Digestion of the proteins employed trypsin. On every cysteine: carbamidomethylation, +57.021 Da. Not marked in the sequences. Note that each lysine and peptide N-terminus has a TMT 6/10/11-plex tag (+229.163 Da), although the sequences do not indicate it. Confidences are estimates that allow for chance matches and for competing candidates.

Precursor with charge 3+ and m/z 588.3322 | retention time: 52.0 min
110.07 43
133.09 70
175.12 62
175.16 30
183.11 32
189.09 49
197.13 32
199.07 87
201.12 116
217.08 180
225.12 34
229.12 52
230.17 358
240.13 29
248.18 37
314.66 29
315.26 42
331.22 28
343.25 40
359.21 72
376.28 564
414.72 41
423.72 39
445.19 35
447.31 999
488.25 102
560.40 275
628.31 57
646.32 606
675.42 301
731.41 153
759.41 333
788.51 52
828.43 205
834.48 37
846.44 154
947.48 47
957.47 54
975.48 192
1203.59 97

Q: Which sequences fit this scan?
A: EETGISELDIAK - secure

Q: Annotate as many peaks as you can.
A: {"183.11": "int. IS-H2O", "189.09": "int. SE-CO", "199.07": "int. SE-H2O", "201.12": "int. IS", "217.08": "int. SE", "229.12": "int. LD", "230.17": "whole tag", "331.22": "a1", "359.21": "b1", "376.28": "y1", "445.19": "int. SELD", "447.31": "y2", "488.25": "b2", "560.40": "y3", "628.31": "b4-H2O", "646.32": "b4", "675.42": "y4", "731.41": "a5", "759.41": "b5", "788.51": "y5", "828.43": "b6-H2O", "846.44": "b6", "947.48": "a7", "957.47": "b7-H2O", "975.48": "b7", "1203.59": "b9"}

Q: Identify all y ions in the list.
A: y1, y2, y3, y4 and y5.

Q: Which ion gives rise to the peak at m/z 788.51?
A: The signal at m/z 788.51 corresponds to y5, namely the last 5 residues (LDIAK), charge 1+.

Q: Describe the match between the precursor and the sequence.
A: Theory gives m/z 588.3328; the error is then -1.0 ppm.